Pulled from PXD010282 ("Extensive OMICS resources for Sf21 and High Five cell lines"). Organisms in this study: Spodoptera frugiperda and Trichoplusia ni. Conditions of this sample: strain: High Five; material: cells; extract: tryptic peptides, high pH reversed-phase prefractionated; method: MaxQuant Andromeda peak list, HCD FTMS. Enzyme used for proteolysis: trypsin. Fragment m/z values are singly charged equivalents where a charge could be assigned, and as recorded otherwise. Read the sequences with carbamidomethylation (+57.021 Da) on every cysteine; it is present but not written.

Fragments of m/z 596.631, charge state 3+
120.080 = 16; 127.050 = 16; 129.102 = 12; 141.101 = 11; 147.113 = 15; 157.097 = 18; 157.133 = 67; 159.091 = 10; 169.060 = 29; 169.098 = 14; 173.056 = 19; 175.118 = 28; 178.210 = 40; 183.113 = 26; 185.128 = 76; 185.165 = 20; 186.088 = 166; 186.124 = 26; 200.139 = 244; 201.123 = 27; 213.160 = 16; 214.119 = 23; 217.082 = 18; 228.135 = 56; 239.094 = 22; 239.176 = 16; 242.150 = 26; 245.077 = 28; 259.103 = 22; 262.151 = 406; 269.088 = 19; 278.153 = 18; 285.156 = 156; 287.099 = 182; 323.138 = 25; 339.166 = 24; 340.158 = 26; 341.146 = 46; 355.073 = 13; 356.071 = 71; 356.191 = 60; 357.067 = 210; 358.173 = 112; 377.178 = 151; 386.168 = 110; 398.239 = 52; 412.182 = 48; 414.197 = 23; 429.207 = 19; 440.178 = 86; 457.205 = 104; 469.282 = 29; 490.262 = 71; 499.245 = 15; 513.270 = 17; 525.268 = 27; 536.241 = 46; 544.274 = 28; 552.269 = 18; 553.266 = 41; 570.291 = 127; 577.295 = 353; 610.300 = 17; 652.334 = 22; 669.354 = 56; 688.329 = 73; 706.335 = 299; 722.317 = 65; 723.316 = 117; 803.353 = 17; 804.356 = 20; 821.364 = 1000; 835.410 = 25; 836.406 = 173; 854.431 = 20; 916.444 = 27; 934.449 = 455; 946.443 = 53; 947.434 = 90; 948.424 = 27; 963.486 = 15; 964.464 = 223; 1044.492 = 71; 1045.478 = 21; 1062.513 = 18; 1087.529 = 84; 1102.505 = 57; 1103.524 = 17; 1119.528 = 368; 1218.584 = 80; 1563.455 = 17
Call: GDNVAIVGQIDESIDSR (confident, 99%)
Formula: C73H122N22O30
Calculated monoisotopic mass: 1786.8697 Da
Bonds covered: 15 of 16
Precursor neutral mass: 1786.871 Da
Order not fixed by the main ion series: G1-D2
Fragment annotation:
ion	m/z
y1	175.12
y2	262.15
y3	377.18
y4	490.26
y5	577.30
y6	706.34
y7	821.36
y8	934.45
y9	1062.51
y10	1119.53
y11	1218.58
b2	173.06
b3	287.10
b4	386.17
b5	457.21
b6	570.29
b7	669.35
b9	854.43
y6-H2O	688.33
y7-H2O	803.35
y8-H2O	916.44
y9-H2O	1044.49
y9-NH3	1045.48
y10-NH3	1102.51
b3-H2O	269.09
b5-NH3	440.18
b6-NH3	553.27
b7-NH3	652.33
a3	259.10
a4	358.17
a5	429.21
int VG-CO	129.10
int VG	157.10
int AI-CO	157.13
int SI-H2O	183.11
int AI	185.13
int IV-CO	185.17
int GQ	186.09
int NV-CO	186.12
int SI	201.12
int IV	213.16
int NV	214.12
int ES	217.08
int QI	242.15
int DE	245.08
int NVA	285.16
int NVAI	398.24
int GQID	414.20